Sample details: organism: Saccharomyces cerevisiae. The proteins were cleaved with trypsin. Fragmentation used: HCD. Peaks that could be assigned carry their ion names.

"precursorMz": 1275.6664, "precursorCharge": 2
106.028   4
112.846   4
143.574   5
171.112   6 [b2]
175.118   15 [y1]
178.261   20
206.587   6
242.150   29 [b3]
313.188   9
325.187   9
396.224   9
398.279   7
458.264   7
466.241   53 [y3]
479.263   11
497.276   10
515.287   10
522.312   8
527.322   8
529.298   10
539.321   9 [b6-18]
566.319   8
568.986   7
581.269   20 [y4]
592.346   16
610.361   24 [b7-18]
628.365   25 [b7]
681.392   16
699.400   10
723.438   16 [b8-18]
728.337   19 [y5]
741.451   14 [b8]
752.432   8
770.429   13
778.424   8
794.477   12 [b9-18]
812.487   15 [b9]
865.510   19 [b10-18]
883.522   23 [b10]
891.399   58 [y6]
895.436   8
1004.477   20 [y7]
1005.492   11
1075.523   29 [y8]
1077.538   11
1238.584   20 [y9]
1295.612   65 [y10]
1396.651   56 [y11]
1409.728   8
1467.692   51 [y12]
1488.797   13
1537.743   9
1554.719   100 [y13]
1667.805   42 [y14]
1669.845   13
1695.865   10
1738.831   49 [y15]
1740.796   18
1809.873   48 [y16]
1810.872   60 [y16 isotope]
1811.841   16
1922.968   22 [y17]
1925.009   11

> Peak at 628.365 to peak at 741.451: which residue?
Peak-to-peak difference 113.086; matches leucine or isoleucine (L/I), residue mass 113.084.

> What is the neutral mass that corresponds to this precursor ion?
2549.318 Da, obtained as 2 × (m/z − 1.00728).

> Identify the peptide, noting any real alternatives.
{"GLAITTAIAALSATGYAIYFDYQR": "firm, 99%"}

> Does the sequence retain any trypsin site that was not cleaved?
Missed cleavages: none.